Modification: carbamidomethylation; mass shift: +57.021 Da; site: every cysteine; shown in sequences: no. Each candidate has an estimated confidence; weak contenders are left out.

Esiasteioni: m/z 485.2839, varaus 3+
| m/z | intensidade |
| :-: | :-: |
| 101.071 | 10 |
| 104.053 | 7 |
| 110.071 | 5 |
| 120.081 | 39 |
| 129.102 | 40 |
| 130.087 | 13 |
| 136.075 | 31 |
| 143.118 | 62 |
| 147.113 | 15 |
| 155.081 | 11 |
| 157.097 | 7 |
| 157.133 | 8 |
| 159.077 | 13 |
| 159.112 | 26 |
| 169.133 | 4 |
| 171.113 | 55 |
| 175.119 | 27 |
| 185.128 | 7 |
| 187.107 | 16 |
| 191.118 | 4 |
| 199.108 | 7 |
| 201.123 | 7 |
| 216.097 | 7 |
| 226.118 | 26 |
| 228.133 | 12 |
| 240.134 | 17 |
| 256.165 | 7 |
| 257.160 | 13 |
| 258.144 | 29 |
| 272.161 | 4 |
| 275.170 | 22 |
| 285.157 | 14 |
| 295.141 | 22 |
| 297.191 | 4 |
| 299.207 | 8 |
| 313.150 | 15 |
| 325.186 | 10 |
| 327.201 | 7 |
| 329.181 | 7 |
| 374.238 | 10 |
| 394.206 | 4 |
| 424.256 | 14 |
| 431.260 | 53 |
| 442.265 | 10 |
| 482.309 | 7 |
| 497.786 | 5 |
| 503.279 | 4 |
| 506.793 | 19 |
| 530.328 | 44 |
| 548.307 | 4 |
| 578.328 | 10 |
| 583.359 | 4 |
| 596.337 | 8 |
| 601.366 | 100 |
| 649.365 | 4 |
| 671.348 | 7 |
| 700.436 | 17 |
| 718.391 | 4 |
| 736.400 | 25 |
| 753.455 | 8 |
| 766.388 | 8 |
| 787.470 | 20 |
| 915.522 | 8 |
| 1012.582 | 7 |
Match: VALGTPGASVAVGVQK
Probability: 99%
Lower-ranked matches: none
PTMs: none | Precursor error: -0.1 ppm | Precursor neutral mass: 1452.830 Da | Order not fixed by the main ion series: V1-A2, L3-T5
Marked peaks: 101.07 imm Q; 129.10 y1-H2O; 130.09 y1-NH3; 143.12 a2; 147.11 y1; 155.08 int(PG); 157.10 int(VG); 157.13 int(AL-CO); 159.08 int(GT); 159.11 int(SV-CO); 171.11 b2; 185.13 int(AL); 187.11 int(SV); 199.11 int(TP); 216.10 int(GAS); 226.12 int(PGA); 228.13 int(VQ); 256.17 int(VGV); 257.16 y5-NH3^2+; 258.14 y2-NH3; 272.16 int(LGT); 275.17 y2; 285.16 int(GVQ); 313.15 int(GTPG); 327.20 int(VAVG); 329.18 int(ASVA); 374.24 y3; 424.26 b5-H2O; 431.26 y4; 442.27 b5; 497.79 y11-H2O^2+; 506.79 y11^2+; 530.33 y5; 548.31 y12-H2O^2+; 578.33 b7-H2O; 596.34 b7; 601.37 y6; 649.37 b8-H2O; 700.44 y7; 736.40 b9-H2O; 787.47 y8; 915.52 y10; 1012.58 y11

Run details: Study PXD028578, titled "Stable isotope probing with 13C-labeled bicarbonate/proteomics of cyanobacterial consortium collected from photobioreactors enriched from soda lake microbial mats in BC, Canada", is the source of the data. The sample was sourced from Phormidium sp. OSCR. Sample details: material: cell pellet; treatment: 13C-bicarbonate (2% 13C); setting: stirred photobioreactor, 16:8 h light:dark. Enzyme: trypsin. Note that the data were acquired on Q Exactive with HCD fragmentation.